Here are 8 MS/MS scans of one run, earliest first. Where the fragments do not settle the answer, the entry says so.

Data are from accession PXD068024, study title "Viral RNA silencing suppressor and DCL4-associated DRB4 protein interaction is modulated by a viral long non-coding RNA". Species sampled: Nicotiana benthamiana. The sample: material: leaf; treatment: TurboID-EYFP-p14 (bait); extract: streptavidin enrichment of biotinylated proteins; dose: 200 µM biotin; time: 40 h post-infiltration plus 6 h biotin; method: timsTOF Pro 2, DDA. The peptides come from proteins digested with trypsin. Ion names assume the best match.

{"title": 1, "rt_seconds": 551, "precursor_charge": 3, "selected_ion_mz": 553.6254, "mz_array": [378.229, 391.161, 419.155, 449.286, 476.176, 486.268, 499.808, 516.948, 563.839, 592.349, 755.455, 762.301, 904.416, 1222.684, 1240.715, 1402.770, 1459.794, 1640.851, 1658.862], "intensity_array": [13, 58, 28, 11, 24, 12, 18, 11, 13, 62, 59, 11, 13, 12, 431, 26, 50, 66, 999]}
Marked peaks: 1658.862 (precursor), 1240.715 (y11), 592.349 (y10++), 391.161 (a4), 419.155 (b4), 476.176 (b5), 499.808 (y8++), 563.839 (y9++), 762.301 (b8), 449.286 (y7++)
Putative peptide: [-17.0265]-QSGYGGQTKPIFHKK
Assignment confidence: high
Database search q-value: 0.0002
From protein: 60S ribosomal protein L44-like (LOC104219623, A0A1U7VKU7)

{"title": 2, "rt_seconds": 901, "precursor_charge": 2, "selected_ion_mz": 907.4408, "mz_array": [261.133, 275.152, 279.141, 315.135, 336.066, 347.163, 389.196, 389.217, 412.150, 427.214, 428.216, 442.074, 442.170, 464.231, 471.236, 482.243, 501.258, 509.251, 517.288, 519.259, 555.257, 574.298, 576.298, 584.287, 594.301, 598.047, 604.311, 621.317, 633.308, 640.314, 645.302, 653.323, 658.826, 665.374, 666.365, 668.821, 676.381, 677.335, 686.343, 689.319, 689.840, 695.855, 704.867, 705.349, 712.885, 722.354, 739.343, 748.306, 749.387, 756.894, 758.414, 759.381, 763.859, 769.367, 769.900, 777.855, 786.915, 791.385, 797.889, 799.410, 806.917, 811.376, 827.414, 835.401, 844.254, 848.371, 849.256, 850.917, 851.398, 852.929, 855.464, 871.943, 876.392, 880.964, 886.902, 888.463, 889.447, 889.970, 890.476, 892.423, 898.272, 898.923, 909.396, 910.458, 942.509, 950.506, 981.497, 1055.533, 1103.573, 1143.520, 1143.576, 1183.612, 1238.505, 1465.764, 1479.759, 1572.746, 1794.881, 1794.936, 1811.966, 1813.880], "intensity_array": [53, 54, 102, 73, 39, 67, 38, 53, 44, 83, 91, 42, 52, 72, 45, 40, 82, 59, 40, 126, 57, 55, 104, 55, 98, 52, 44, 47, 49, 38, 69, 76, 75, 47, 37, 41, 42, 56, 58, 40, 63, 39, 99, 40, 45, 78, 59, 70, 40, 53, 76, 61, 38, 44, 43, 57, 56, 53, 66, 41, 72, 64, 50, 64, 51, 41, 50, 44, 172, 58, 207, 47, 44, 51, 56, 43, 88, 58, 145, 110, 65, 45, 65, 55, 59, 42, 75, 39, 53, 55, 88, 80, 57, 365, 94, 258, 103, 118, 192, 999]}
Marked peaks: 1813.880 (precursor), 1572.746 (y20), 855.464 (y9), 1143.576 (y13), 758.414 (y8), 347.163 (y3), 509.251 (b7-H2O), 942.509 (y10), 777.855 (y20-H2O++), 574.298 (y6), 584.287 (b8), 898.923 (precursor-NH3++), 850.917 (y21++)
Putative peptide: LQGGGGGGSGGSSPALGGIGDR
Assignment confidence: high
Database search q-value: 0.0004
From protein: Pumilio homolog 1 isoform X1 (LOC107771741, A0A1S3Y3F6)

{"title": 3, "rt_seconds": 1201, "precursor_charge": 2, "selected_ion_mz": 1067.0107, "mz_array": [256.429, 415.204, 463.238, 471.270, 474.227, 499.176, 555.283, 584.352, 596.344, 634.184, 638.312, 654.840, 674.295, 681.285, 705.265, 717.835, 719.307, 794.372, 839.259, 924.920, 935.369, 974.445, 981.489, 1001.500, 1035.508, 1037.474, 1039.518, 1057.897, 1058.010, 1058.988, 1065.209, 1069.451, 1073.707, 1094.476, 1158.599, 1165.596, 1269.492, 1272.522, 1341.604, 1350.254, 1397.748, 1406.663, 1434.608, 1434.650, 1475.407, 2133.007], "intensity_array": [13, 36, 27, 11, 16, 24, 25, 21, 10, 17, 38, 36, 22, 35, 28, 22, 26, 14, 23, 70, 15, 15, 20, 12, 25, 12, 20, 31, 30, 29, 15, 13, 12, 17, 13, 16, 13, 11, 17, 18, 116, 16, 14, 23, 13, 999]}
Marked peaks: 2133.007 (precursor), 924.920 (y16++), 681.285 (y6), 1058.010 (precursor-H2O++), 584.352 (b5), 1039.518 (b9), 1094.476 (y10), 974.445 (y17++), 794.372 (y7), 1434.608 (y13), 1037.474 (y9), 471.270 (b4)
Putative peptide: GKVWLDPNEGNEISM[+15.9949]ANSR
Assignment confidence: high
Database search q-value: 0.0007

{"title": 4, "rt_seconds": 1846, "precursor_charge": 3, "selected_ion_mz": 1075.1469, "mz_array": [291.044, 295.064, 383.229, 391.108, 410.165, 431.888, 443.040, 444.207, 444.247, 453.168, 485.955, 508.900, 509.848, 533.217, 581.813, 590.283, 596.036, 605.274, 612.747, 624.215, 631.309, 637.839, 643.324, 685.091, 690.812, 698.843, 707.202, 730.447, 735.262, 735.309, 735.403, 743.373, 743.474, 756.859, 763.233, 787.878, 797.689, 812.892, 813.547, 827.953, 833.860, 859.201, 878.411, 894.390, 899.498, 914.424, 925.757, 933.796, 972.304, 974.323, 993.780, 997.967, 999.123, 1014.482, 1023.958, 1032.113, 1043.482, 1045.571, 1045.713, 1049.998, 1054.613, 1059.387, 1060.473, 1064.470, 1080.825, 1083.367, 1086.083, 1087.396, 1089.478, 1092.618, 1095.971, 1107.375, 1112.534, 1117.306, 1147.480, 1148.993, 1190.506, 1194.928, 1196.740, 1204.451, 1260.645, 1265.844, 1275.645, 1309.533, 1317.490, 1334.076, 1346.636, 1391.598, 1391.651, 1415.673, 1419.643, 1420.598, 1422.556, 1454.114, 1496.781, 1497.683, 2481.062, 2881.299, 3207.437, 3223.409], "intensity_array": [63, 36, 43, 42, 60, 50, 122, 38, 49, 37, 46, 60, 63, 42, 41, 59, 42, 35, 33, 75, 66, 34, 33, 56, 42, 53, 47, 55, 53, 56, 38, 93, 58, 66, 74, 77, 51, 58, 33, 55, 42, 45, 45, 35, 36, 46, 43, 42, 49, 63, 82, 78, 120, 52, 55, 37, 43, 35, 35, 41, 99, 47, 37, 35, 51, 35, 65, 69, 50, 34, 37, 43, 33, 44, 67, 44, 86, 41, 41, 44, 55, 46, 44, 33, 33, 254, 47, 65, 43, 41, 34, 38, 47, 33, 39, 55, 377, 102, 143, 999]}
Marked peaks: 3223.409 (precursor), 2481.062 (y22), 1334.076 (y23++), 2881.299 (y25), 743.373 (b6), 1190.506 (y21++), 756.859 (y13-H2O++), 1023.958 (y18++), 1497.683 (y26++), 1089.478 (y19++), 914.424 (b8-NH3), 533.217 (y4), 1415.673 (y12), 1420.598 (b12), 444.207 (b4)
Putative peptide: DNLTLWTSDMQDDGTDEIKEPSKAEEQQ
Assignment confidence: high
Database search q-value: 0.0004

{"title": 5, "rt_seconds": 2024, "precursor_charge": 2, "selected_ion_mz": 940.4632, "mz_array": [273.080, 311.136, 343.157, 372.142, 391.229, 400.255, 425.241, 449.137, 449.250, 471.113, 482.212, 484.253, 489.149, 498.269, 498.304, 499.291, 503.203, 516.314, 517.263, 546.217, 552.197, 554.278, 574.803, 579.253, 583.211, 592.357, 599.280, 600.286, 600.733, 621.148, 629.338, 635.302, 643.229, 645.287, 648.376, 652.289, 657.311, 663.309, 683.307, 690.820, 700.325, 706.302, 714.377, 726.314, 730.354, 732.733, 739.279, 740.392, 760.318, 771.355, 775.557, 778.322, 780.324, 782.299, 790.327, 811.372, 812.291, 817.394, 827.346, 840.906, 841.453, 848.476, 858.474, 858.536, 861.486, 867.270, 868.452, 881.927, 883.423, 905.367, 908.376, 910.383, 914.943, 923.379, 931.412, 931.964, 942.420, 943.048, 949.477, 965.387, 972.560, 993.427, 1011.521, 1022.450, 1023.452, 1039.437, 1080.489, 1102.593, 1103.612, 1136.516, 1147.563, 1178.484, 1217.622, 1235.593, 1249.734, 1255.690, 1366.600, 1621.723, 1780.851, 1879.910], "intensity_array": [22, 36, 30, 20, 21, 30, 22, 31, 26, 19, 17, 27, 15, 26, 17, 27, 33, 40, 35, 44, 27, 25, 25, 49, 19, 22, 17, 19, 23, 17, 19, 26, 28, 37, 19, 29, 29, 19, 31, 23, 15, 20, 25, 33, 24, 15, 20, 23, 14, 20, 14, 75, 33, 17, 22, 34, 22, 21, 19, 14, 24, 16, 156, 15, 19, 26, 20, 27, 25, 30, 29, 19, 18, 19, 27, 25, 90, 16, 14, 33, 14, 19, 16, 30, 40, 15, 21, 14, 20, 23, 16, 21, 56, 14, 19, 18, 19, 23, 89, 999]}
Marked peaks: 1879.910 (precursor), 858.474 (y8), 1780.851 (y16), 778.322 (b7), 1217.622 (y11), 516.314 (y4), 645.287 (b6-H2O), 1022.450 (b9), 881.927 (y16-H2O++), 499.291 (y4-NH3), 635.302 (a6), 841.453 (y8-NH3), 663.309 (b6), 498.304 (y4-H2O), 760.318 (b7-H2O), 1102.593 (y10)
Putative peptide: VPDSTYDMIGGLDQQIK
Assignment confidence: high
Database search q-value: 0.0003

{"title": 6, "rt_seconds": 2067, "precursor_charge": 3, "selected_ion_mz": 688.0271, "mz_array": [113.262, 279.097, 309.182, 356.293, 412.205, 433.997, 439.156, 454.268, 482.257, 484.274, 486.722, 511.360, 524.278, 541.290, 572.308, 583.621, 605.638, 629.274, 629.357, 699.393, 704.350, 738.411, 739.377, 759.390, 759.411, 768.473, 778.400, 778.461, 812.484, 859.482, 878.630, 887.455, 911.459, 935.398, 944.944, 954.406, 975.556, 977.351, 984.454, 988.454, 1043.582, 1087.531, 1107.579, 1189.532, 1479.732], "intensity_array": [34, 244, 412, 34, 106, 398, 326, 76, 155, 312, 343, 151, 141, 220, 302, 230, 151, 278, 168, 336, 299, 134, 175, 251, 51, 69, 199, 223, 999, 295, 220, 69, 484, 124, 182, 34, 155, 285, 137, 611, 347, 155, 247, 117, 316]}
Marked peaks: 812.484 (b8), 988.454 (y9), 699.393 (b7), 759.390 (y7), 541.290 (y5), 975.556 (b9), 1087.531 (y10)
Putative peptide: KLASLADLYVNDAFGTAHR
Assignment confidence: high
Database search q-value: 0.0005

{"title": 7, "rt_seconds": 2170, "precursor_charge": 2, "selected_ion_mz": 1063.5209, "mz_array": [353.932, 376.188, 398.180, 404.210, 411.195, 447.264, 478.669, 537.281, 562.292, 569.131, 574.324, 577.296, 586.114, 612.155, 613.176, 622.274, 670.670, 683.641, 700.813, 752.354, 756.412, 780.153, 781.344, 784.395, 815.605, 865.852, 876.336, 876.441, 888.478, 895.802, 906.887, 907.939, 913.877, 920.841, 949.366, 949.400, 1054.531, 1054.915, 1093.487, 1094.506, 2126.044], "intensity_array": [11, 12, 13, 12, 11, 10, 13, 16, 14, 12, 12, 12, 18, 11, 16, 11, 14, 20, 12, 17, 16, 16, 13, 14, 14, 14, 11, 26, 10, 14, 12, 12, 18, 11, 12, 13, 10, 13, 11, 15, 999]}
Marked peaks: 2126.044 (precursor), 537.281 (y4), 562.292 (b5), 781.344 (y6), 376.188 (b3), 1054.531 (precursor-H2O++)
Putative peptide: VFEVSLADLQKDEDQSFR
Assignment confidence: low

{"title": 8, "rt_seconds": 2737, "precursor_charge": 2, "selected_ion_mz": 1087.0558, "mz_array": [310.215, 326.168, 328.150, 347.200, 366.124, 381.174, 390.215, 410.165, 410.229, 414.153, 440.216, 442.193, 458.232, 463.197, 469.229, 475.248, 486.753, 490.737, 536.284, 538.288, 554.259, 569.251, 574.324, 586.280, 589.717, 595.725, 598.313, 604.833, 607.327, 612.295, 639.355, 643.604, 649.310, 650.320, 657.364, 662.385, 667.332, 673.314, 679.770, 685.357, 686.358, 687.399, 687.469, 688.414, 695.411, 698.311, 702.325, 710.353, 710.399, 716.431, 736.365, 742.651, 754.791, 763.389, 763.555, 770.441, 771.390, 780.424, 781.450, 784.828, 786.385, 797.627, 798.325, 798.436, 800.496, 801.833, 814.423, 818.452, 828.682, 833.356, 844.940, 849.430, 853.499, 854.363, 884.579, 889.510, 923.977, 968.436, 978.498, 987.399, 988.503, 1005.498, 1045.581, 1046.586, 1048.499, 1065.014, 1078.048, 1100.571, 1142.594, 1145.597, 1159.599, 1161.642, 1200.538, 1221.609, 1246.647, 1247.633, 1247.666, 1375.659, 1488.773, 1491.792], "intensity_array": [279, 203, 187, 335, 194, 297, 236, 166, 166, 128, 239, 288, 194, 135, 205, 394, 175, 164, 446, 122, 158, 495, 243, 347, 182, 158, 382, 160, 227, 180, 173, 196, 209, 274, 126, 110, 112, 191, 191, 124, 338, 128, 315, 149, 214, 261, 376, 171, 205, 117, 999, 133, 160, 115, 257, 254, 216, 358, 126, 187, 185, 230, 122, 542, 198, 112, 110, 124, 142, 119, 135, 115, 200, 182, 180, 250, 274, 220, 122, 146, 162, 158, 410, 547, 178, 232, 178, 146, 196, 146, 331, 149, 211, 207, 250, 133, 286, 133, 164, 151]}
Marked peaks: 736.365 (y7), 798.436 (b7), 569.251 (b5-NH3), 536.284 (y5), 1045.581 (y10), 780.424 (b7-H2O), 586.280 (b5), 1159.599 (y11), 310.215 (PVL internal), 770.441 (a7), 1246.647 (y12), 440.216 (b4-H2O), 607.327 (y6), 1142.594 (y11-NH3), 458.232 (b4), 1078.048 (precursor-H2O++), 1488.773 (y14), 1375.659 (y13), 657.364 (PVLEAF internal), 685.357 (b6), 978.498 (y18-NH3++), 849.430 (y8), 667.332 (b6-H2O)
Putative peptide: TVEQQVLESNPVLEAFGNAK
Assignment confidence: very high
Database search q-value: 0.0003